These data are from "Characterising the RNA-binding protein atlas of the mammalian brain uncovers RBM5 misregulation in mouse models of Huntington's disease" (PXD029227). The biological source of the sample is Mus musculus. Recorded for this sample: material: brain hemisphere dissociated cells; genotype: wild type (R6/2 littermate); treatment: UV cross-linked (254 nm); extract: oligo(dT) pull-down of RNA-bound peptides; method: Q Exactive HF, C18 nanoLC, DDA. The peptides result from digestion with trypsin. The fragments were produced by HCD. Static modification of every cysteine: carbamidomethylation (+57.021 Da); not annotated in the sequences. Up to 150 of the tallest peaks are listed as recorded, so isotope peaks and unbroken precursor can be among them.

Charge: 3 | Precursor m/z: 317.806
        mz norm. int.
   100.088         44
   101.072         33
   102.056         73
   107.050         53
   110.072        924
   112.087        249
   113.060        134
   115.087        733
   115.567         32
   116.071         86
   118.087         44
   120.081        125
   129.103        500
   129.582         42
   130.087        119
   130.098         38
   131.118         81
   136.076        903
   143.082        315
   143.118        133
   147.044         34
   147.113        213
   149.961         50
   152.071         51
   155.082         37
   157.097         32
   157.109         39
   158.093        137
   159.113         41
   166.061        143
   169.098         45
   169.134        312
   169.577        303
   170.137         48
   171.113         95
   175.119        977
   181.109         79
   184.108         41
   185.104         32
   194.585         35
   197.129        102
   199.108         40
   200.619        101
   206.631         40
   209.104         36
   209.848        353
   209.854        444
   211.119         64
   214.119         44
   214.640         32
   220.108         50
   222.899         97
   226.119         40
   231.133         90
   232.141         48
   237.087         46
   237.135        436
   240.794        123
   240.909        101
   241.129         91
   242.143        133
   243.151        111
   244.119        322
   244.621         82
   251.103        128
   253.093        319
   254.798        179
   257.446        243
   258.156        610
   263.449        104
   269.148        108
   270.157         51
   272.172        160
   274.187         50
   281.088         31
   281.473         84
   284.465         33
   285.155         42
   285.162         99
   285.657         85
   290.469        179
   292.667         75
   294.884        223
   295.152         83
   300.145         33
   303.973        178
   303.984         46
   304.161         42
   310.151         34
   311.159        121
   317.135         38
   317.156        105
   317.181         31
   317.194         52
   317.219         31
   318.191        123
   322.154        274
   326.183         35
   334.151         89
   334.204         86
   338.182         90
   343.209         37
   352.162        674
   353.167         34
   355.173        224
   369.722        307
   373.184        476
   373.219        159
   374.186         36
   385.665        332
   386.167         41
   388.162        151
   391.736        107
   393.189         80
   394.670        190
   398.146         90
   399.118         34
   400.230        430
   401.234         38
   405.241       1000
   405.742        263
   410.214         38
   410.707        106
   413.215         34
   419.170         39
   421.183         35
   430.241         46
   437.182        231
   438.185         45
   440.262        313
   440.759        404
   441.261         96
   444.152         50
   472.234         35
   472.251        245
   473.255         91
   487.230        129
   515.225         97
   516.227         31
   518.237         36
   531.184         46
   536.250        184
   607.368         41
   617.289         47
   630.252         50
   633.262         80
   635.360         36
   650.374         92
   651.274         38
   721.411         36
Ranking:
* VHDYDM[+15.9949]R | probable, 95%
Molecular formula: C39H58N12O14S; Explained intensity: 30%; Bond coverage: 5 of 6; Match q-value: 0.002; Source protein: YTH domain-containing protein 1 (Ythdc1, E9Q5K9); Location: 662-668; Neutral mass: 950.396 Da; Order taken from the database: V1-H2
Peaks accounted for: y1 = 175.119 | y2 = 322.154 | y3 = 437.182 | b2 = 237.135 | b3 = 352.162 | b4 = 515.225 | b5 = 630.252 | y1-H2O = 157.109 | y1-NH3 = 158.093 | y2-CH4SO = 258.156 | y3-CH4SO = 373.184 | y3-H2O = 419.170 | y4-CH4SO = 536.250 | y5-CH4SO = 651.274 | b3-H2O = 334.151 | a4 = 487.230 | internal HDYD = 531.184 | immonium H = 110.072 | immonium R-NH3 = 112.087 | immonium Y = 136.076 | b3 M+1 = 353.167 | y3-CH4SO M+1 = 374.186 | y3 M+1 = 438.185 | b4 M+1 = 516.227